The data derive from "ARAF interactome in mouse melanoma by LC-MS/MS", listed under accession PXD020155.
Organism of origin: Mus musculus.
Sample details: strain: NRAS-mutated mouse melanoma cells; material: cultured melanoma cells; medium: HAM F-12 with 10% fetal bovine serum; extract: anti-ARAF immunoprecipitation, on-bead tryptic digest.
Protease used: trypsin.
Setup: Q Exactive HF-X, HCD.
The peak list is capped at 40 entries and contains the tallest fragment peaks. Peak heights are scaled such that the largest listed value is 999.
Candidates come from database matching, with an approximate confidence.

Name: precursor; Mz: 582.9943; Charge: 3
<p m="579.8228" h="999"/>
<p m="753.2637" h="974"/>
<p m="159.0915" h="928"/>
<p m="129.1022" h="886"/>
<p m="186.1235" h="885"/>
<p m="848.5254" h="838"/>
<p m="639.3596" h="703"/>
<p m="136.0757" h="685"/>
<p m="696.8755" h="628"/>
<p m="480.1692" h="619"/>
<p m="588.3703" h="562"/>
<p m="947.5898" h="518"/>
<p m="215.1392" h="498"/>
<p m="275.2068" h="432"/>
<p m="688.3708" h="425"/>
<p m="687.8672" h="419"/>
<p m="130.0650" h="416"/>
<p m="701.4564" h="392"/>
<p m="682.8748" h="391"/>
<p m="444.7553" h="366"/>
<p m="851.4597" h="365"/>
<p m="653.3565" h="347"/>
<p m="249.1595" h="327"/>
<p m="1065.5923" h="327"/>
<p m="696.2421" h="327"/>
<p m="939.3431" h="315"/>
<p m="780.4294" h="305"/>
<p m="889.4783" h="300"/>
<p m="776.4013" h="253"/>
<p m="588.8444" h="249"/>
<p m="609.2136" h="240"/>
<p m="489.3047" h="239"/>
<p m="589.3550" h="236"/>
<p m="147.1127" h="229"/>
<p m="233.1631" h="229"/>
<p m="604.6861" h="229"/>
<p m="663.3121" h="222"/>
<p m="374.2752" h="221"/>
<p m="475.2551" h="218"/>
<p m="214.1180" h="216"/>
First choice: NVQGLGITIAGYIGDKK
Confidence: very likely
Share of listed intensity explained: 24%; Cleavages seen: 6 of 16; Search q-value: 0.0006; Source protein: Multiple PDZ domain protein (Mpdz, Q8VBX6); Residues: 384-400; Species: Mus musculus; Neutral mass: 1745.961 Da; Order not shown by the fragments: N1-V2, Q3-I7, T8-I9, G11-D15
Marked peaks: y1-H2O (129.1022) | a2 (186.1235) | immonium Y (136.0757) | y2 (275.2068) | y8 (851.4597) | y10 (1065.5923) | y7 (780.4294) | y1 (147.1127) | b2 (214.1180)